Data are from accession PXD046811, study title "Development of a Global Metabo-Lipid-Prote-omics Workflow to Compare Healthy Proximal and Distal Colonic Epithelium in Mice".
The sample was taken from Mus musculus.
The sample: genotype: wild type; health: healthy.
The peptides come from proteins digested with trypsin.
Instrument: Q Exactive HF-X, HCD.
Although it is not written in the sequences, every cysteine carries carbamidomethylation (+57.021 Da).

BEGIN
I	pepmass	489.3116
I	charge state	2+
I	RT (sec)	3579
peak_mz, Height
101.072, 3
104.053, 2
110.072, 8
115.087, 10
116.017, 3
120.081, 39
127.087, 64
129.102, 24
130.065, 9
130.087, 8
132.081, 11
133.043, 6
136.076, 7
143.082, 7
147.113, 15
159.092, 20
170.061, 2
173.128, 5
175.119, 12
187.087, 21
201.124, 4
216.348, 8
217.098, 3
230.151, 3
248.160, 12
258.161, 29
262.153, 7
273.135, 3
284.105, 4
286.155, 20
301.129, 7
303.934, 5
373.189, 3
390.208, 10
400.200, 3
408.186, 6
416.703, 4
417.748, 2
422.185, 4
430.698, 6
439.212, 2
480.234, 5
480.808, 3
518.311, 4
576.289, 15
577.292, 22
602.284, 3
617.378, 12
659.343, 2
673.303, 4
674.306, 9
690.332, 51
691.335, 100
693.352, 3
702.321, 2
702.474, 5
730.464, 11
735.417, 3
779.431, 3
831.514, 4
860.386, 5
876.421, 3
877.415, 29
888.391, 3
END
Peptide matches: {"RTIFVLTK": 0.99}
Mods: none
Elemental formula: C46H80N12O11
Calculated mass: 976.6070 Da
Precursor error: +1.7 ppm
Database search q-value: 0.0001
Observed mass: 976.609 Da
Order taken from the database: R1-T2, I3-F4
Annotation: 147.113 = y1, 248.160 = y2, 258.161 = b2, 518.311 = b4, 617.378 = b5, 730.464 = b6, 831.514 = b7, 129.102 = y1-H2O, 130.087 = y1-NH3, 230.151 = y2-H2O, 702.474 = a6, 120.081 = immonium F